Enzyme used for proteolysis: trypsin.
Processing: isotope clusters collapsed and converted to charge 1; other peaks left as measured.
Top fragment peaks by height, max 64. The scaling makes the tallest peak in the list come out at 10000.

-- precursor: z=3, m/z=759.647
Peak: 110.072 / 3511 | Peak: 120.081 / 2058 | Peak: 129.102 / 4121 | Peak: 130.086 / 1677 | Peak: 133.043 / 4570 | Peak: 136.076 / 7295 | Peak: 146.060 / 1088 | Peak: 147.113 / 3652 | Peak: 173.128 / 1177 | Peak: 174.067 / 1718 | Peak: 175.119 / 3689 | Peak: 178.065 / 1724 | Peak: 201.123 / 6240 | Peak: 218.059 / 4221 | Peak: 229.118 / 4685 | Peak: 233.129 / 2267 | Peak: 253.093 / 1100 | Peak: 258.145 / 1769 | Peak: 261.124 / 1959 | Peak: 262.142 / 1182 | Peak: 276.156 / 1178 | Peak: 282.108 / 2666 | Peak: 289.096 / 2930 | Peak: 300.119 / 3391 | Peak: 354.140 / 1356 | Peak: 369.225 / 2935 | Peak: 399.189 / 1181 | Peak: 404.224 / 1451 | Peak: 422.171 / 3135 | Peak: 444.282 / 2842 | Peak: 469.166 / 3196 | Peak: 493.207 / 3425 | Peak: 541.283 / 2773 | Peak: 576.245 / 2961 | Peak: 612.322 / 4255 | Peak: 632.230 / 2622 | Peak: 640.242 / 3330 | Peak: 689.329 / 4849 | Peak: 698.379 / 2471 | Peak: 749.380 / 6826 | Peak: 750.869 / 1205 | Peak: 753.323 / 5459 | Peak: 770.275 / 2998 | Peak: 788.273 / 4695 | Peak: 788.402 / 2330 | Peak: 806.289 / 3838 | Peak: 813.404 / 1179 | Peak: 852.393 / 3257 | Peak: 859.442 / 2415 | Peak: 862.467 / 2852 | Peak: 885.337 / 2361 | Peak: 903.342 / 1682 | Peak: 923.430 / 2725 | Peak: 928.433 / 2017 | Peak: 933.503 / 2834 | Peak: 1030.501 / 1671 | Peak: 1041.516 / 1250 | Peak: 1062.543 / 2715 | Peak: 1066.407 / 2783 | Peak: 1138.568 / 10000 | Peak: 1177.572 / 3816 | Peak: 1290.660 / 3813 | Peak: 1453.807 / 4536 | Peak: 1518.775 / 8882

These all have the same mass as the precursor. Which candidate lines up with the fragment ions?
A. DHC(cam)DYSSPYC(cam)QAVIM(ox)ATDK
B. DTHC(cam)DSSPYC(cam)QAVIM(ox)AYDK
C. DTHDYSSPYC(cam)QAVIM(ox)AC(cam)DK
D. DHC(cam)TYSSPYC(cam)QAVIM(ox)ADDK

C - DTHDYSSPYC(cam)QAVIM(ox)AC(cam)DK. Matched ions (b and y): 3 for A, 3 for B, 14 for C and 3 for D.

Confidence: almost certain
Fragment matches: {"immonium H": 110.072, "y1-H2O": 129.102, "y1-NH3": 130.086, "immonium C(cam)": 133.043, "immonium Y": 136.076, "y1": 147.113, "y2": 262.142, "b3": 354.140, "y3": 422.171, "b4": 469.166, "y4": 493.207, "y5-CH4SO": 576.245, "b5": 632.230, "y5": 640.242, "y6-CH4SO": 689.329, "y6": 753.323, "b7": 806.289, "y7": 852.393, "b8-H2O": 885.337, "b8": 903.342, "y8": 923.430, "b9": 1066.407}